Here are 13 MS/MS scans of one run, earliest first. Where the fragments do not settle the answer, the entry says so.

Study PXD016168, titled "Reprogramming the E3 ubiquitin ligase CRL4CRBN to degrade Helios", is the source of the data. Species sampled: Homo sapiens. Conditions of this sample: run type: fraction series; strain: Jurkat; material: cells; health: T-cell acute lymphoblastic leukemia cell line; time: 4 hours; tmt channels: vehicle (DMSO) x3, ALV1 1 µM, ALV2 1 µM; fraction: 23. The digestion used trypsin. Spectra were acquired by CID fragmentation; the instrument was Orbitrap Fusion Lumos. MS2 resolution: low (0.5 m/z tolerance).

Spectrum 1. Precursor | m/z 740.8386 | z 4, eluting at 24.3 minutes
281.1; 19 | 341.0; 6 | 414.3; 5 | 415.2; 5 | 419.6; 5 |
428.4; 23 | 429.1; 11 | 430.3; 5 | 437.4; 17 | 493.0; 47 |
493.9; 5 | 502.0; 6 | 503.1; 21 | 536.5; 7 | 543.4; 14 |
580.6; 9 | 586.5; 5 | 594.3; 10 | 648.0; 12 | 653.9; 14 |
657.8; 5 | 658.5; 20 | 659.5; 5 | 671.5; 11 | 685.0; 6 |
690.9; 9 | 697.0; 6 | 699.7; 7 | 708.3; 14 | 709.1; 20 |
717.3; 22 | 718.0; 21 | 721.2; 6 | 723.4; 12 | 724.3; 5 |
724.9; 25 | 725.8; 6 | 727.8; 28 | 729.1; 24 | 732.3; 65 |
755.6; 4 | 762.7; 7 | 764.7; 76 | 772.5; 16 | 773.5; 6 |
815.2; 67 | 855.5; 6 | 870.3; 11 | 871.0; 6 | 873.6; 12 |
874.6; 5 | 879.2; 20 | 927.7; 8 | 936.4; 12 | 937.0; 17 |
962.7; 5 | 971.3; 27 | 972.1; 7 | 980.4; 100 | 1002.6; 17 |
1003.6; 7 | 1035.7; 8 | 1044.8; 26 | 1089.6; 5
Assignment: (+229.16)-SLLDNTESDQTADTDASESHHSTNR 0.99
Intensity explained: 45%
Cleavages seen: 11 of 24
From protein: RNA-binding protein FXR1 (FXR1, P51114)
Species: Homo sapiens
Observed mass: 2959.325 Da
Fragment ions: 980.4: y_18++ | 764.7: y_14++ | 815.2: y_15++ | 1044.8: y_19++ | 729.1: y_13++ | 658.5: b_4 | 879.2: y_16++ | 1002.6: b_7 | 772.5: b_5 | 543.4: b_3 | 653.9: y_18+++ | 873.6: b_6 | 936.4: y_17++ | 671.5: y_12++ | 1003.6: b_7 isotope | 855.5: b_6-H2O | 773.5: b_5 isotope | 659.5: b_4 isotope | 874.6: b_6 isotope | 1089.6: b_8

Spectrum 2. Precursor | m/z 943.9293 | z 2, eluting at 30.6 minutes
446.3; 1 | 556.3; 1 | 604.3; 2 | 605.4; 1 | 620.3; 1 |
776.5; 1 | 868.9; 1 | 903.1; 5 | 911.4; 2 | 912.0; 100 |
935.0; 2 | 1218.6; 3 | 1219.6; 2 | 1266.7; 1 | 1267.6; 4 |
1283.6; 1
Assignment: (+229.16)-M(+15.99)QDTMEENSESALR as its M+1 isotope 0.50; alternatively (+229.16)-MQDTM(+15.99)EENSESALR as its M+1 isotope 0.05
Too few site-determining ions to place the modification firmly.
Observed mass: 1885.844 Da (M+1 peak)
Fragment ions for the first candidate: 620.3: b_3 | 446.3: y_4

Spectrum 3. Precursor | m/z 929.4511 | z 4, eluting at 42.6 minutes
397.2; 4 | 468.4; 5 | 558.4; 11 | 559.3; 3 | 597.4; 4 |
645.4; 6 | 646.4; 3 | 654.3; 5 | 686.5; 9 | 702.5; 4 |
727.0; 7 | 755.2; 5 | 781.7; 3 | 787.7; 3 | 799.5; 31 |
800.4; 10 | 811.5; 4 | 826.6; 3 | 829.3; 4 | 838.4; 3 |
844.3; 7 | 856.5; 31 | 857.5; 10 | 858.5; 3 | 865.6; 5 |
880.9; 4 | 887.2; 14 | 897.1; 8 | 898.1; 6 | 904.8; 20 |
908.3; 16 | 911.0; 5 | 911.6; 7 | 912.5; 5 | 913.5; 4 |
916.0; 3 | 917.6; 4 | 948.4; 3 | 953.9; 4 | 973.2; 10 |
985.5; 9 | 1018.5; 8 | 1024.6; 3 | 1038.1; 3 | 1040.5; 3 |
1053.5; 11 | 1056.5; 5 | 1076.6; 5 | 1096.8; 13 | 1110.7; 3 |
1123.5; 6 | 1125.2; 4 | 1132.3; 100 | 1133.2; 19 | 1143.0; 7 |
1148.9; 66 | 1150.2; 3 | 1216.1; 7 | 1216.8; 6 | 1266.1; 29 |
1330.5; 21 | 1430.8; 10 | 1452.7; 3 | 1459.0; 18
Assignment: (+229.16)-SSPGQPEAGPEGAQ(+0.98)ERPSQAAPAVEAEGPGSSQAPR 0.65; alternatively (+229.16)-SSPGQPEAGPEGAQERPSQ(+0.98)AAPAVEAEGPGSSQAPR 0.15; alternatively (+229.16)-SSPGQPEAGPEGAQER(+0.98)PSQAAPAVEAEGPGSSQAPR 0.10
Too few site-determining ions to place the modification firmly.
From protein: Alpha-taxilin (TXLNA, P40222)
Species: Homo sapiens
Observed mass: 3713.775 Da
Fragment ions for the first candidate: 1132.3: b_21++ | 799.5: y_8 | 856.5: y_9 | 1266.1: b_24++ | 1330.5: b_25++ | 1459.0: b_28++ | 1096.8: y_22++ or b_20++ | 558.4: y_5 or b_4 | 1053.5: y_32+++ | 857.5: y_9 isotope | 800.4: y_8 isotope | 985.5: y_10 | 686.5: b_5 | 727.0: y_15++ | 645.4: y_6 | 1056.5: y_11 | 702.5: y_7 | 838.4: y_9-H2O | 1452.7: y_15 | 646.4: y_6 isotope | 1040.5: b_9

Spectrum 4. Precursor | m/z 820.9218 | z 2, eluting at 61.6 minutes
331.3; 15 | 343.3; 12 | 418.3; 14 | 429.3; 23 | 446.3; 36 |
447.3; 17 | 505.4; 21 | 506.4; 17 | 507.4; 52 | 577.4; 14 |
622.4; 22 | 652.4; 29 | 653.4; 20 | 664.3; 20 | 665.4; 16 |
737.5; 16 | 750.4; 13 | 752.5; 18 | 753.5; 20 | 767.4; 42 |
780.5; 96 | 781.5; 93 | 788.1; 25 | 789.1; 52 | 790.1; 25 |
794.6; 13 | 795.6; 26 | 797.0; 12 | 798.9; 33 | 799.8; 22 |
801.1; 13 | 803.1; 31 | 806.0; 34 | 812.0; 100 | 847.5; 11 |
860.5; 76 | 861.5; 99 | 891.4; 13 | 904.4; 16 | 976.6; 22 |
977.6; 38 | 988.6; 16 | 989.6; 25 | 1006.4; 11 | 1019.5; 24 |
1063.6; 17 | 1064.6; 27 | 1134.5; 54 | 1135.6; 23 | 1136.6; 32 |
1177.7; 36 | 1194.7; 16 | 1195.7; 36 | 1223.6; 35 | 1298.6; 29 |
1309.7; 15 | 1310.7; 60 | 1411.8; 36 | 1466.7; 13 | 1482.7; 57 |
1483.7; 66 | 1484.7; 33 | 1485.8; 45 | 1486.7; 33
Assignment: (+229.16)-TSSFQPVSMPSSR as its M+1 isotope 0.98
Intensity explained: 22%
Cleavages seen: 8 of 12
From protein: Protein TALPID3 (KIAA0586, Q9BVV6)
Species: Homo sapiens
Observed mass: 1639.829 Da (M+1 peak)
Fragment ions: 780.5: b_5 | 860.5: y_8 | 446.3: y_4 | 652.4: b_4 | 429.3: y_4-NH3 | 976.6: b_7 | 505.4: b_3 | 664.3: y_6 | 752.5: a_5 | 1063.6: b_8 | 988.6: y_9 | 1194.7: b_9 | 1309.7: y_12 | 331.3: b_1 | 577.4: y_5 | 418.3: b_2

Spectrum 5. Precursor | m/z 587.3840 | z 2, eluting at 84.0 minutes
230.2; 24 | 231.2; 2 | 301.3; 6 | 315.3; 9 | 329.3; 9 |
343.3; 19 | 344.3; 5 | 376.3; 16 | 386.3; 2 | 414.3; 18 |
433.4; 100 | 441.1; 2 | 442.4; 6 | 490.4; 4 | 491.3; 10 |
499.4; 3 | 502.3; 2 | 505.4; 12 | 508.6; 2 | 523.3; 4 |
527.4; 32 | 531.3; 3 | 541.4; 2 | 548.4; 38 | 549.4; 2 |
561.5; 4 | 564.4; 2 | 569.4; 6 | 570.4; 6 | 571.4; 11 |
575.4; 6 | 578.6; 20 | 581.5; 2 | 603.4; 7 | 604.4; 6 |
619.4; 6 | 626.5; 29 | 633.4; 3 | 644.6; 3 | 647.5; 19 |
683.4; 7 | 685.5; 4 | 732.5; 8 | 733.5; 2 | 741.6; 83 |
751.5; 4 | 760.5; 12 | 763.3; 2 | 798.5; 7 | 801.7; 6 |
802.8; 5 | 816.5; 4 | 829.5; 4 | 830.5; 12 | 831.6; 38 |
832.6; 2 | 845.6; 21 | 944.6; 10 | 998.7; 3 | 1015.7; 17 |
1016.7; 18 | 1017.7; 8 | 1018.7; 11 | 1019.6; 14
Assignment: (+229.16)-LALVN(+0.98)GK(+229.16) 0.99
Intensity explained: 59%
Cleavages seen: 6 of 6
From protein: Enhancer of mRNA-decapping protein 4 (EDC4, Q6P2E9)
Species: Homo sapiens
Observed mass: 1172.753 Da
Fragment ions: 433.4: y_2 | 741.6: b_5 | 831.6: y_6 | 548.4: y_3 | 527.4: b_3 | 626.5: b_4 | 578.6: precursor-H2O++ | 647.5: y_4 | 343.3: b_1 | 414.3: b_2 | 376.3: y_1 | 760.5: y_5 | 315.3: a_1 | 798.5: b_6 | 499.4: a_3 | 531.3: y_3-NH3 | 549.4: y_3 isotope | 386.3: a_2 | 832.6: y_6 isotope

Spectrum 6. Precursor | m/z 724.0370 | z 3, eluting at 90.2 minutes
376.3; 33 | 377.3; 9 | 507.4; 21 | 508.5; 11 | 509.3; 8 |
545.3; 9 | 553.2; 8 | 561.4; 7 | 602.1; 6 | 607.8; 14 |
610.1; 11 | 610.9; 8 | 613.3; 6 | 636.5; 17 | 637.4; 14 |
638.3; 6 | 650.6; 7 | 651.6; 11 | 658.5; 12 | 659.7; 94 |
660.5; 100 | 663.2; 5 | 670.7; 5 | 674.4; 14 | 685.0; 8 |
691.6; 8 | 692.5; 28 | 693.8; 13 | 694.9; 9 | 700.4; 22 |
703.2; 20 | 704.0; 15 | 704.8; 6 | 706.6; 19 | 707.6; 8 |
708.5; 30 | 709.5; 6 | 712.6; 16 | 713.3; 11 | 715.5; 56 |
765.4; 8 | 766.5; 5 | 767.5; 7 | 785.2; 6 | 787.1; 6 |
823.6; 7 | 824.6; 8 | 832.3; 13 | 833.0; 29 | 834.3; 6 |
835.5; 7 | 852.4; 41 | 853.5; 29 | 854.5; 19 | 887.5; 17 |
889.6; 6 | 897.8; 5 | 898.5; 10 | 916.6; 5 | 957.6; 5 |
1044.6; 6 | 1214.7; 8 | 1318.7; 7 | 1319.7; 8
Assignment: (+229.16)-SLDIGNQM(+15.99)NVSEEMK(+229.16) as its M+1 isotope 0.95
Intensity explained: 39%
Cleavages seen: 11 of 14
From protein: SCY1-like protein 2 (SCYL2, Q6P3W7)
Species: Homo sapiens
Observed mass: 2169.089 Da (M+1 peak)
Fragment ions: 659.7: b_10++ | 715.5: b_5 | 852.4: y_5 | 376.3: y_1 | 507.4: y_2 | 703.2: b_11++ | 636.5: y_3 | 832.3: b_13++ | 658.5: b_4 | 610.1: b_9++ | 545.3: b_3 | 377.3: y_1 isotope | 553.2: b_8++ | 765.4: y_4 | 650.6: b_10-H2O++ | 767.5: b_12++ | 835.5: y_5-NH3 | 766.5: y_4 isotope | 957.6: b_7

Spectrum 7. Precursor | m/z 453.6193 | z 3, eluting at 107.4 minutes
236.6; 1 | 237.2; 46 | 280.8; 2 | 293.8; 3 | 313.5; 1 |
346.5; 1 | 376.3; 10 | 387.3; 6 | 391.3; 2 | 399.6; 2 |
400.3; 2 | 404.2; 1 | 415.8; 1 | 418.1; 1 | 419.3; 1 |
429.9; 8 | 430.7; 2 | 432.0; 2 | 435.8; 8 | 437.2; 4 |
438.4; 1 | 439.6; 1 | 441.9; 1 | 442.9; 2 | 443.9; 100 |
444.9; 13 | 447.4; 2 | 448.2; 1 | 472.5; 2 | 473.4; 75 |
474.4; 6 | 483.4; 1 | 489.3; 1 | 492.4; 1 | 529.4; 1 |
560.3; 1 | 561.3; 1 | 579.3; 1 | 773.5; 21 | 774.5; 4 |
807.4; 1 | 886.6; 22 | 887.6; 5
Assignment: (+229.16)-IEVMALPK(+229.16) 0.35; alternatively (+229.16)-VEAPFIPK(+229.16) 0.25
Different peptides fit this precursor.
Observed mass: 1357.836 Da
Fragment ions for the first candidate: 443.9: b_6++ | 473.4: y_2 | 237.2: y_2++ | 886.6: b_6 | 773.5: b_5 | 376.3: y_1 | 387.3: b_5++ | 474.4: y_2 isotope | 774.5: b_5 isotope | 293.8: y_3++ | 472.5: b_2

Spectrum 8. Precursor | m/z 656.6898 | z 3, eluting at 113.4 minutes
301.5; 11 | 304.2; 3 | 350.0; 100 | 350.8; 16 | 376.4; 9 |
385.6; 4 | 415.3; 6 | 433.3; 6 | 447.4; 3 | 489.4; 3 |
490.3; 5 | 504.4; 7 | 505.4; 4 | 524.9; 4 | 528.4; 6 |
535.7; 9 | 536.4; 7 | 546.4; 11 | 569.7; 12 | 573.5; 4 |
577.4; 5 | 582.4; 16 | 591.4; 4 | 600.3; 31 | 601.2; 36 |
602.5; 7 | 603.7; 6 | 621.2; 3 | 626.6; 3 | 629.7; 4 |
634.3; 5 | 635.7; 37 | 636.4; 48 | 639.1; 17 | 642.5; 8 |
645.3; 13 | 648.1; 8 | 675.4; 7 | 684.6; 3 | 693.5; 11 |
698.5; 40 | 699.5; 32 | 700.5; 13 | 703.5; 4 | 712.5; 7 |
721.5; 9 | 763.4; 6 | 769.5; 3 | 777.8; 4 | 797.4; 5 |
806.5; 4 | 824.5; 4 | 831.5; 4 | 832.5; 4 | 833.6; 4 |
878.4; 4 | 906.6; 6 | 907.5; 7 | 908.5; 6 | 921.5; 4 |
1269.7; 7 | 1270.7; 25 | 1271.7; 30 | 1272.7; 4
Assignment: (+229.16)-N(+0.98)GLNFMYEAPPGAK(+229.16) 0.55; alternatively (+229.16)-NGLNFMYEAPPGAK(+229.16) as its M+1 isotope 0.25; alternatively (+229.16)-NGLN(+0.98)FMYEAPPGAK(+229.16) 0.10
A deamidated peptide is hard to tell from a heavier isotope of the unmodified one.
From protein: Corepressor interacting with RBPJ 1 (CIR1, Q86X95)
Species: Homo sapiens
Observed mass: 1967.048 Da
Fragment ions for the first candidate: 350.0: y_5++ | 698.5: y_5 | 635.7: b_9++ | 600.3: b_8++ | 1270.7: b_9 | 301.5: y_4++ | 535.7: b_7++ | 376.4: y_1 | 907.5: b_6 | 504.4: y_3 | 675.4: b_10-H2O++ | 447.4: y_2 | 769.5: y_6

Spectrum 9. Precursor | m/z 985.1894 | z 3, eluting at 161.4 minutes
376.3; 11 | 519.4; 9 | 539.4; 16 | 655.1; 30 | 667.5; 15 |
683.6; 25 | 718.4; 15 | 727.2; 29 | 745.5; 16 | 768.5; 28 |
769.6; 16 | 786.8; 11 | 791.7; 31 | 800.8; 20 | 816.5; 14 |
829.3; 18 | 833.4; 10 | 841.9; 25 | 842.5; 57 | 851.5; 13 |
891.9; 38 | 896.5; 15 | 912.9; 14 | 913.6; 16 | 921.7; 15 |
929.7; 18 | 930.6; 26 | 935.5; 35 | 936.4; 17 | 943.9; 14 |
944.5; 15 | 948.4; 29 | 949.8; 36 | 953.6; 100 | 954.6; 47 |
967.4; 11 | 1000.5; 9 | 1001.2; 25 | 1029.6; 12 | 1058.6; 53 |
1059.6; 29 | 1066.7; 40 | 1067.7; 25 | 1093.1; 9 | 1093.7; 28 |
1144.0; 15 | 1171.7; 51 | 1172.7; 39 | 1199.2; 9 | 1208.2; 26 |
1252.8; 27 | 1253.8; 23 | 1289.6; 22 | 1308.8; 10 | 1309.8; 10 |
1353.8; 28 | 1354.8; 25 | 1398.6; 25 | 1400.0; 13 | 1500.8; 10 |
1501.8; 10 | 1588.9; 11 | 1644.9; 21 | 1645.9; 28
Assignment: (+229.16)-TTSPEALEIHGSFTWLGQTQYK(+229.16) as its M+1 isotope 0.98
Intensity explained: 63%
Cleavages seen: 18 of 21
From protein: Trafficking protein particle complex subunit 8 (TRAPPC8, Q9Y2L5)
Species: Homo sapiens
Observed mass: 2952.546 Da (M+1 peak)
Fragment ions: 953.6: y_6 | 1058.6: b_8 | 1171.7: b_9 | 954.6: y_6 isotope | 1066.7: y_7 | 1172.7: b_9 isotope | 891.9: y_13++ | 791.7: b_13-H2O++ | 655.1: b_10++ | 727.2: b_12++ | 948.4: y_14++ | 1059.6: b_8 isotope | 1353.8: y_9 | 768.5: y_4 | 1252.8: y_8 | 683.6: b_11++ | 1354.8: y_9 isotope | 1067.7: y_7 isotope | 1253.8: y_8 isotope | 1644.9: y_12 | 800.8: b_13++ | 929.7: b_7 | 745.5: b_5 | 539.4: y_2 | 769.6: y_4 isotope | 1144.0: b_19++ | 896.5: y_5 | 667.5: y_3 | 816.5: b_6 | 376.3: y_1 | 1501.8: y_10 isotope | 1500.8: y_10 | 1308.8: b_10 | 1309.8: b_10 isotope | 519.4: b_3 | 1093.1: b_18++ | 1000.5: b_16++

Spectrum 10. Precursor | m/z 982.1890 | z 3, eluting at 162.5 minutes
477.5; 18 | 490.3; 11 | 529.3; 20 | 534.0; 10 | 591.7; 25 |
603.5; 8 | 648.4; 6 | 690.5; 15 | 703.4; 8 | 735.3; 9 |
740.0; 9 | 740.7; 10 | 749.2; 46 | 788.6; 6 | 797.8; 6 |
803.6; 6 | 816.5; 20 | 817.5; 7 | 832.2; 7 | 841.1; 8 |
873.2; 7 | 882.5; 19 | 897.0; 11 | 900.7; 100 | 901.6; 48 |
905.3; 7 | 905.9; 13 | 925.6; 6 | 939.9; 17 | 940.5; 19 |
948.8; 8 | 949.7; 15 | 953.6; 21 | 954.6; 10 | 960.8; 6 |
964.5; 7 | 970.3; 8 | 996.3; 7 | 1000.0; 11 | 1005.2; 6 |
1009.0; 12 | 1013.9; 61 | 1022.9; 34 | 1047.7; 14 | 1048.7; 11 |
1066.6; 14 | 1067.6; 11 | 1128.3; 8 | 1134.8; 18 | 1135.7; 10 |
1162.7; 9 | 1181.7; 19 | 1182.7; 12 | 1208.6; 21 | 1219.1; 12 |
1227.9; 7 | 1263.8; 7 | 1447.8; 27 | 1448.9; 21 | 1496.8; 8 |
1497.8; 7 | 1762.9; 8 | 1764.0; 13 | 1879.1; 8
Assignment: (+229.16)-LADSSLHLN(+0.98)GGSNPSESFPLSLNK(+229.16) as its M+1 isotope 0.90
Intensity explained: 77%
Cleavages seen: 16 of 23
From protein: Mastermind-like protein 1 (MAML1, Q92585)
Species: Homo sapiens
Observed mass: 2943.545 Da (M+1 peak)
Fragment ions: 900.7: y_6 | 1013.9: b_18-H2O++ or b_18-NH3++ | 901.6: y_6 isotope | 749.2: b_13++ | 1022.9: b_18++ | 1447.8: y_11 | 591.7: b_9++ | 1448.9: y_11 isotope | 953.6: b_7 | 1208.6: y_21++ | 529.3: b_3 | 816.5: b_6 | 1181.7: b_9 | 1134.8: y_8 | 477.5: b_7++ | 939.9: y_16++ or b_17-H2O++ | 690.5: y_4 | 1066.6: b_8 | 1047.7: y_7 | 905.9: b_16++ | 1182.7: b_9 isotope | 1067.6: b_8 isotope | 490.3: y_2 | 534.0: b_8++ | 954.6: b_7 isotope | 1135.7: y_8 isotope | 740.0: b_13-H2O++ | 1762.9: y_15 | 603.5: y_3 | 1496.8: b_13 | 841.1: b_15++ | 703.4: b_5 | 1263.8: y_9 | 817.5: b_6 isotope | 996.3: y_17++ | 1497.8: b_13 isotope | 832.2: b_15-H2O++ | 1227.9: b_22++ | 873.2: y_15-H2O++ | 803.6: y_5 | 648.4: b_11++ | 925.6: a_7

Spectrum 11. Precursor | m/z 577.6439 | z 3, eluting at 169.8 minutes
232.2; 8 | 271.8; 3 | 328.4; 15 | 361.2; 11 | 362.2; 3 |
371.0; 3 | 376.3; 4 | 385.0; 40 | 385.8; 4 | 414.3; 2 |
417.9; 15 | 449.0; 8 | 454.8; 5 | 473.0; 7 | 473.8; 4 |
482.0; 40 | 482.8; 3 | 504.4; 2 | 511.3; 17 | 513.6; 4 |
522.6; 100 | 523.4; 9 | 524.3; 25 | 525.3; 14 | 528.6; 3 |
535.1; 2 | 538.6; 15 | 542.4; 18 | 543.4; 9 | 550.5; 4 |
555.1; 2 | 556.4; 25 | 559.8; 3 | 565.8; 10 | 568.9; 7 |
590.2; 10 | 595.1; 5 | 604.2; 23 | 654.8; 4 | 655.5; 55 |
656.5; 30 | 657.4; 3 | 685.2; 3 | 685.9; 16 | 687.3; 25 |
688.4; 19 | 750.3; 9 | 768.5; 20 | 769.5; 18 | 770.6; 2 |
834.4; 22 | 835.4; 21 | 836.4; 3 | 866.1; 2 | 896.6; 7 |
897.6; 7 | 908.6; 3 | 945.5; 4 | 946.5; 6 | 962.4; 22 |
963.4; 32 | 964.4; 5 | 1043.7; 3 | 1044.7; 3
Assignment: (+229.16)-ALQLLQM(+15.99)YYEGR as its M+1 isotope 0.98
Intensity explained: 62%
Cleavages seen: 9 of 11
From protein: RNA cytidine acetyltransferase (NAT10, Q9H0A0)
Species: Homo sapiens
Observed mass: 1729.910 Da (M+1 peak)
Fragment ions: 522.6: b_7++ | 655.5: b_4 | 385.0: b_5++ | 482.0: y_7++ | 656.5: b_4 isotope | 524.3: y_4 | 687.3: y_5 | 604.2: b_8++ | 834.4: y_6 | 962.4: y_7 | 768.5: b_5 | 542.4: b_3 | 328.4: b_4++ | 417.9: y_6++ | 538.6: y_8++ | 361.2: y_3 | 750.3: b_10++ | 449.0: b_6++ | 232.2: y_2 | 896.6: b_6 | 362.2: y_3 isotope | 1043.7: b_7 | 414.3: b_2

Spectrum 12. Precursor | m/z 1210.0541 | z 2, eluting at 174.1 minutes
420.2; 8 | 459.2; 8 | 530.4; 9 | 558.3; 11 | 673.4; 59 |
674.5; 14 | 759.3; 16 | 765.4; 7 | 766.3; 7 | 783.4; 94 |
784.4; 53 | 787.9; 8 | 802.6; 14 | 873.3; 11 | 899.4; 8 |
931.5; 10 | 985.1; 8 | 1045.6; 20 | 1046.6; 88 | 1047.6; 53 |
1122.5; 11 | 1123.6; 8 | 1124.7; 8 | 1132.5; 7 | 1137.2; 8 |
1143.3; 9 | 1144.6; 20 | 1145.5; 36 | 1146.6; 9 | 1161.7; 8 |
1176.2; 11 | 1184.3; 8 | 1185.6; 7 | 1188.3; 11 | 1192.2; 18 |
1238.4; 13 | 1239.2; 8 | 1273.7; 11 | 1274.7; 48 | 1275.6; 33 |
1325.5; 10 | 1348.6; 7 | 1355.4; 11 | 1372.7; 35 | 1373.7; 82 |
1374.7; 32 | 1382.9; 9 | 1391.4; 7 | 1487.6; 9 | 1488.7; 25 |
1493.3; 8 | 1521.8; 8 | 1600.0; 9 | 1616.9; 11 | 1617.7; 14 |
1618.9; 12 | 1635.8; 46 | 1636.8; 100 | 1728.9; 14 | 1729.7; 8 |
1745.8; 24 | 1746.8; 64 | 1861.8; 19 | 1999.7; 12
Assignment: (+229.16)-ATGVDEEDVEVFDSFENMR as its M+1 isotope 0.99
Intensity explained: 64%
Cleavages seen: 11 of 18
From protein: FAST kinase domain-containing protein 5, mitochondrial (FASTKD5, Q7L8L6)
Species: Homo sapiens
Observed mass: 2418.094 Da (M+1 peak)
Fragment ions: 783.4: y_6 | 1046.6: b_8 | 1373.7: b_11 | 673.4: b_5 | 1047.6: b_8 isotope | 784.4: y_6 isotope | 1274.7: b_10 | 1635.8: b_13 | 1145.5: b_9 | 1372.7: y_11 | 1275.6: b_10 isotope | 1374.7: b_11 isotope | 1745.8: y_14 | 1045.6: y_8 | 1144.6: y_9 | 1617.7: b_13-H2O | 802.6: b_6 | 674.5: b_5 isotope | 1618.9: b_13-H2O isotope | 1616.9: y_13 | 558.3: b_4 | 1273.7: y_10 | 931.5: b_7 | 1146.6: b_9 isotope | 1487.6: y_12 | 530.4: a_4 | 420.2: y_3 | 459.2: b_3 | 766.3: y_6-NH3 | 765.4: y_6-H2O

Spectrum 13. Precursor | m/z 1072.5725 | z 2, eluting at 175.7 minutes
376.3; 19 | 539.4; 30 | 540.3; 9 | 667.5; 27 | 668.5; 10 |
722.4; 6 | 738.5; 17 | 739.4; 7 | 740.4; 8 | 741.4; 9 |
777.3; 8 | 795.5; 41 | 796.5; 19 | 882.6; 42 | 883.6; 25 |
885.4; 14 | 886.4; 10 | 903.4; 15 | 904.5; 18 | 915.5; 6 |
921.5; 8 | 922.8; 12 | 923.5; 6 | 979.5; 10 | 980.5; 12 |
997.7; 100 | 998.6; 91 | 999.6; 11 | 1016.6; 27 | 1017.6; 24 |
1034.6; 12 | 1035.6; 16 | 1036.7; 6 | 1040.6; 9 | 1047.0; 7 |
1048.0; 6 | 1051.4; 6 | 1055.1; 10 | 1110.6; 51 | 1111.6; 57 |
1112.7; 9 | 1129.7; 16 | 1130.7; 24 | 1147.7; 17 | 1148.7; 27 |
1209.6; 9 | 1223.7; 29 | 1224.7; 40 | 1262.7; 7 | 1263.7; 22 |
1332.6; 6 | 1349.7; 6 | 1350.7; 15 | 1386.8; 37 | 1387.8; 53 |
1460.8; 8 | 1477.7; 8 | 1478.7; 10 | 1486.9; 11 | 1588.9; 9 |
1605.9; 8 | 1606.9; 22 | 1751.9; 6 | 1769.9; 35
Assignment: TLSLDEVYLIDSGAQYK(+229.16) 0.99
Intensity explained: 52%
Cleavages seen: 10 of 16
From protein: Xaa-Pro aminopeptidase 1 (XPNPEP1, Q9NQW7)
Species: Homo sapiens
Observed mass: 2143.130 Da
Fragment ions: 997.7: y_7 | 1110.6: y_8 | 882.6: y_6 | 795.5: y_5 | 1386.8: y_10 | 539.4: y_2 | 1223.7: y_9 | 1016.6: b_9-H2O | 667.5: y_3 | 883.6: y_6 isotope | 376.3: y_1 | 796.5: y_5 isotope | 1147.7: b_10 | 738.5: y_4 | 1129.7: b_10-H2O | 903.4: b_8-H2O | 1034.6: b_9 | 980.5: y_7-NH3 | 979.5: y_7-H2O | 668.5: y_3 isotope | 1588.9: b_15-NH3 | 540.3: y_2 isotope | 921.5: b_8 | 1605.9: b_15 | 740.4: b_7-H2O | 1460.8: b_14-NH3 | 1477.7: b_14 | 739.4: y_4 isotope | 1262.7: b_11 | 1751.9: b_16-NH3 | 1349.7: b_12 | 1332.6: b_12-NH3